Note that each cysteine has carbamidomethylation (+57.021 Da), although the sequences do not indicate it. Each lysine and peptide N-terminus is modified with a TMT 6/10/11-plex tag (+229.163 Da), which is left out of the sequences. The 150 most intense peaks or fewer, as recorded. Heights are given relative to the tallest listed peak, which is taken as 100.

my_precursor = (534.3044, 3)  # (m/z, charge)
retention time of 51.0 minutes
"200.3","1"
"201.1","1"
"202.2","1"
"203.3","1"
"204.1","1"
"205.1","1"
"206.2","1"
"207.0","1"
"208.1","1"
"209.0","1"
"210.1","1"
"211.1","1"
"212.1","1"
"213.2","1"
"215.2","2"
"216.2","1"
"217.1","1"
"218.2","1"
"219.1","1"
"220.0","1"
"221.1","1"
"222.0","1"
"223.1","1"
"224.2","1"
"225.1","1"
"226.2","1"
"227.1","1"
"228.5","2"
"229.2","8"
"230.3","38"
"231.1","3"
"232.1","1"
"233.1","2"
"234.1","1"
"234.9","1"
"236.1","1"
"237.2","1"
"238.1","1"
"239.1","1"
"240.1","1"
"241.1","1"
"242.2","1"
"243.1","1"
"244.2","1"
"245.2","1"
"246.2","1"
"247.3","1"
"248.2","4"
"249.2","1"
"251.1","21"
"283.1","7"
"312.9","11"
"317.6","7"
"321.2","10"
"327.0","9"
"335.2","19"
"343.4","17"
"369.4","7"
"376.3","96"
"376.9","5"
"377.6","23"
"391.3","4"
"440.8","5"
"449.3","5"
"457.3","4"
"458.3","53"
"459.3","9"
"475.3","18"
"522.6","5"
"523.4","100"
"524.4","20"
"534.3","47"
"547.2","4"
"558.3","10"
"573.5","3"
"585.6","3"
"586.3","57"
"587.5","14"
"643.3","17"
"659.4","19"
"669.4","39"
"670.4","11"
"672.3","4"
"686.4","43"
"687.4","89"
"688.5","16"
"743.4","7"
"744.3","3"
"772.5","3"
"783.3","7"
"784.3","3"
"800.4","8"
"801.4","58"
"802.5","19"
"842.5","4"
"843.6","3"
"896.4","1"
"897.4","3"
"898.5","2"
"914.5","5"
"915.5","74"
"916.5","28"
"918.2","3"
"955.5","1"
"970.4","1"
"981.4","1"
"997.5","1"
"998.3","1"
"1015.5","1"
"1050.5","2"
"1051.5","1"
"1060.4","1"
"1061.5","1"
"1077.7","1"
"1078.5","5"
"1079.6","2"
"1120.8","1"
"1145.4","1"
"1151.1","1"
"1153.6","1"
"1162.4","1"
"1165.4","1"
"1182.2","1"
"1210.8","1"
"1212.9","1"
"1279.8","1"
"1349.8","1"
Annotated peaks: b4-H2O²⁺ (335.2) | b1 (343.4) | y1 (376.3) | b2 or b6²⁺ (458.3) | y2 (523.4) | y2 13C (524.4) | a3 (558.3) | b3 (586.3) | b3 13C (587.5) | a4 (659.4) | y3-NH3 or b4-H2O (669.4) | y3 (686.4) | b4 (687.4) | b4 13C (688.5) | b5 (800.4) | y4 (801.4) | y4 13C (802.5) | y5 (914.5) | b6 (915.5) | b6 13C (916.5) | b7 (1078.5) | b7 13C (1079.6)
Top hit: LDQTLDYFK
Confidence in the match: 99%
Other possibilities: n/a
Modified residues: only the fixed ones; Theoretical neutral mass: 1599.8914 Da; Error: -0.0 ppm; Bond coverage: 7 of 8; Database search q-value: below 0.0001; Species: Mus musculus; Observed mass: 1599.891 Da; Order not fixed by the main ion series: D2-Q3

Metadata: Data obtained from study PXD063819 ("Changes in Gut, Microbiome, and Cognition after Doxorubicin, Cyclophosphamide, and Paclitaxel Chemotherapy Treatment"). The sample analysed here came from Mus musculus. Protease: trypsin. The mass spectrometer used for acquisition was Orbitrap Eclipse. Fragment masses are of low resolution, good to about 0.5 m/z.